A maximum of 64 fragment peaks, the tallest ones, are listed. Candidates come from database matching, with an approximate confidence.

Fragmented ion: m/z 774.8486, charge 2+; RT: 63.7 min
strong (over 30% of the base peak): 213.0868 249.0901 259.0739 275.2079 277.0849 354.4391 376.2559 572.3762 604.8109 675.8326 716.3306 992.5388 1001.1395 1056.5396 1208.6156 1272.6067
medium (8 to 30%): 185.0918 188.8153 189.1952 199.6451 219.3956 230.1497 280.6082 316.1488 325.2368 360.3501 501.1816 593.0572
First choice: M[Oxidation]ETDGTFDM[Oxidation]ITKK, 0.90
Chemical formula: C64H105N15O25S2; Error: -1.4 ppm; Intensity explained: 55%; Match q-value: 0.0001; Protein's organism: Chlorobaculum tepidum; Stretches of unproven order: M1-E2, T3-D4, G5-I10
Fragment matches:
b2-64	213.0868
a2	249.0901
b2-18	259.0739
y2	275.2079
b2	277.0849
y3	376.2559
y5-64	572.3762
y9-64	992.5388
y9	1056.5396
y11-64	1208.6156
y11	1272.6067

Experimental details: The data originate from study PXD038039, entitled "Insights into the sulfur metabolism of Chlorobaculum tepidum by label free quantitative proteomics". The material is from Chlorobaculum tepidum TLS. Digest: trypsin. The spectra were recorded with HCD fragmentation.